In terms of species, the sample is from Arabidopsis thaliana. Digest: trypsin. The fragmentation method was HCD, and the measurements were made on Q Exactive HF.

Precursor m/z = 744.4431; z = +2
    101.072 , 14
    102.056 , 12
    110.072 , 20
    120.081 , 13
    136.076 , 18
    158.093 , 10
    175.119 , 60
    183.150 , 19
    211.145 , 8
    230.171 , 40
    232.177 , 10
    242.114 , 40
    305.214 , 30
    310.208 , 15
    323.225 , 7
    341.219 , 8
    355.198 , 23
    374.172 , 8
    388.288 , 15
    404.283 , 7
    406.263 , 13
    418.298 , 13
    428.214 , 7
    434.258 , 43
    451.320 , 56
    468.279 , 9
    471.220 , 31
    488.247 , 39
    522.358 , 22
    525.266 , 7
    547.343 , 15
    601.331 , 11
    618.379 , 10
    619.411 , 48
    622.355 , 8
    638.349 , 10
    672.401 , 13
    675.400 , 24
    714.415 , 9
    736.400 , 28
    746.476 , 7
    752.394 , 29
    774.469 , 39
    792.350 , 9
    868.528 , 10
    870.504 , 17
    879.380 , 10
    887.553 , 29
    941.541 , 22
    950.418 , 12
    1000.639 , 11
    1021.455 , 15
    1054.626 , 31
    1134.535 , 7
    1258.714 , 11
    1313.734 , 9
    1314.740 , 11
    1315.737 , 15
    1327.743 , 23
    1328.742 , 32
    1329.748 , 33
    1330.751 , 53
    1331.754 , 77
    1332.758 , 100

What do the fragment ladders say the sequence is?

Precursor m/z 744.4431 at 2+ works out to 1486.872 Da neutral mass.

Reading from the C-terminal end, the y series starts at water plus a proton (19.018):
y1 175.119: +156.101 = R
y 488.247: +313.128 = a stretch that the mass alone does not identify
y 601.331: +113.084 = L/I
y 714.415: +113.084 = L/I
y 870.504: +156.089 = maybe R, or G + V; order not shown
y 941.541: +71.037 = A
y 1054.626: +113.085 = L/I
From the final y ion to the full peptide (MH+): 433.25 = E with the terminal +304.21

The b-ion series, read from the N-terminus, with a start of 1.007 (one proton):
b1 434.258: +433.251 = E with the terminal +304.21
b2 547.343: +113.085 = L/I
b3 618.379: +71.036 = A
b4 675.400: +57.021 = G
b5 774.469: +99.069 = V
b6 887.553: +113.084 = L/I
b7 1000.639: +113.086 = L/I

Sequence with mass gaps: (+304.21)-ELAGVLL[313.128 Da]R. Read L as L or I.

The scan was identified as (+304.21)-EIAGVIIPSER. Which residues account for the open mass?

313.128 = PSE (calculated 313.127)
The peptide's calculated mass is 1486.868 Da.

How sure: high
Identified fragments: 175.119 y1; 434.258 b1; 488.247 y4; 774.469 b5; 1054.626 y10; 471.220 y4-NH3; 305.214 intact tag; 887.553 b6; 675.400 b4; 941.541 y9; 870.504 y8; 547.343 b2; 406.263 a1; 102.056 immonium E; 601.331 y5; 1000.639 b7; 618.379 b3; 158.093 y1-NH3; 714.415 y6; 341.219 internal IAGV; 746.476 a5